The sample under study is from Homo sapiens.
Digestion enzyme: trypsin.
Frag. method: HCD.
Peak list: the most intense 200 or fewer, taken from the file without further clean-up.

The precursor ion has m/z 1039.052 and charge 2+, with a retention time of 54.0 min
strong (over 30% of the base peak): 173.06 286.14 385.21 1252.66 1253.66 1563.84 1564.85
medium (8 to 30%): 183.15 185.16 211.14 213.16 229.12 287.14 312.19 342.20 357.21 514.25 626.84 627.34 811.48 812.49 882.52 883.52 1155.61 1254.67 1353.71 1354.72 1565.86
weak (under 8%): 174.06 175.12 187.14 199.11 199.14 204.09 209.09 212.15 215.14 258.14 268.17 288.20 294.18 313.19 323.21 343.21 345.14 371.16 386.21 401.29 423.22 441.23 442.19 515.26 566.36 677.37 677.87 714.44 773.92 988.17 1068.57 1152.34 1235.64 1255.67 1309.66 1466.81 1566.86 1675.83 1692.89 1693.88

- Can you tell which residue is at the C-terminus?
  R, arginine.

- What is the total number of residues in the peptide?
  19 residues in total.

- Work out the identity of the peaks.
  173.06 b1, 174.06 b1 isotope, 175.12 y1, 183.15 PL-CO internal, 185.16 LV-CO internal, 187.14 LT-CO internal, 199.11 TP internal, 211.14 PL internal, 212.15 PL internal isotope, 213.16 LV internal, 215.14 LT internal, 229.12 VE internal, 258.14 a2, 286.14 b2, 287.14 b2 isotope, 288.20 y2, 294.18 PLT-H2O internal, 312.19 PLT internal, 313.19 PLT internal isotope, 342.20 LVE internal, 343.21 LVE internal isotope, 357.21 a3, 371.16 PSGE internal, 385.21 b3, 386.21 b3 isotope, 401.29 y3, 441.23 EPLT internal, 442.19 PSGEA internal, 514.25 b4, 515.26 b4 isotope, 626.84 y12++, 627.34 y12++ isotope, 811.48 y7, 812.49 y7 isotope, 882.52 y8, 883.52 y8 isotope, 1068.57 y10, 1155.61 y11, 1235.64 y12-NH3, 1252.66 y12, 1253.66 y12 isotope, 1254.67 y12 2nd isotope, 1255.67 y12 3rd isotope, 1353.71 y13, 1354.72 y13 isotope, 1563.84 y15, 1564.85 y15 isotope, 1565.86 y15 2nd isotope, 1566.86 y15 3rd isotope, 1692.89 y16, 1693.88 y16 isotope

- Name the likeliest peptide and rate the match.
  (carb)-ELVEPLTPSGEAPNQALLR
Est. probability: 99%

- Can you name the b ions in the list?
  b1, b2, b3 and b4.

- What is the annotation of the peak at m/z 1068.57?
  The peak at m/z 1068.57 is y10: the last 10 residues (GEAPNQALLR), charge 1+.